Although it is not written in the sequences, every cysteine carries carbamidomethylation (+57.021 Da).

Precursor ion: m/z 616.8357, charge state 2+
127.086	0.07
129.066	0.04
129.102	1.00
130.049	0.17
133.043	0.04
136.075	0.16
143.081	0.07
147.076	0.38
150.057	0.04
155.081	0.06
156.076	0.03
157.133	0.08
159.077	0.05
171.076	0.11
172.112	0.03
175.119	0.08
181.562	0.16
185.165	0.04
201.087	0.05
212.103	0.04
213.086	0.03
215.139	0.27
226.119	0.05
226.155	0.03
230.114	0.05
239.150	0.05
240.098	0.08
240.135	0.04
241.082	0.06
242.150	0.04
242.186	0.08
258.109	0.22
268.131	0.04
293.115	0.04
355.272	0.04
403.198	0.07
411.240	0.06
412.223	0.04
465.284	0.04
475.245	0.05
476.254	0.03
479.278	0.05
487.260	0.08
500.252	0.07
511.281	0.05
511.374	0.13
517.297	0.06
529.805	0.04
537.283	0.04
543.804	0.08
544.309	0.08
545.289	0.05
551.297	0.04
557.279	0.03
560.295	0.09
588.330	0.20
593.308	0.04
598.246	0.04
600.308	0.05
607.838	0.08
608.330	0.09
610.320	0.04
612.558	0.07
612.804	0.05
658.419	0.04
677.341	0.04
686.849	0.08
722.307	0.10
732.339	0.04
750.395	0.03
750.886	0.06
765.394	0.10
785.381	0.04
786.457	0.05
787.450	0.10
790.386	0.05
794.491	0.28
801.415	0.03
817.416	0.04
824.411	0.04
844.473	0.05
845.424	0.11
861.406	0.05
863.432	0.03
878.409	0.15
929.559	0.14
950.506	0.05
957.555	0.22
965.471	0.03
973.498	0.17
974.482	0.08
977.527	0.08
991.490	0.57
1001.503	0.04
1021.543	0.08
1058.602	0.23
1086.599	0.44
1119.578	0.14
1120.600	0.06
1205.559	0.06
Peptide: IKIRPGEYEQ
Posterior probability: 99%
Modifications: none | Molecular formula: C55H89N15O17 | Monoisotopic mass: 1231.6561 Da | Bond coverage: 7 of 9 | Protein's organism: Homo sapiens | Cleavage: one end was not made by the enzyme
Interpreted peaks:
991.490: y8
1086.599: b9
147.076: y1
794.491: b7
1058.602: a9
258.109: y2-H2O
957.555: b8
130.049: y1-NH3
136.075: immonium Y
878.409: y7
929.559: a8
1119.578: y9
511.374: b4
722.307: y6
560.295: y9^2+
608.330: precursor-NH3^2+
607.838: precursor-H2O^2+
544.309: b9^2+ 13C
543.804: b9^2+
242.186: b2
479.278: b8^2+
551.297: y9-H2O^2+
129.066: y1-H2O
355.272: b3

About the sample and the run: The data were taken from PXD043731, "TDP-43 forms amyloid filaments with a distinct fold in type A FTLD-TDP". The sample was prepared from Homo sapiens. enzyme=chymotrypsin. MS2 spectra: HCD, acquired on Orbitrap Eclipse.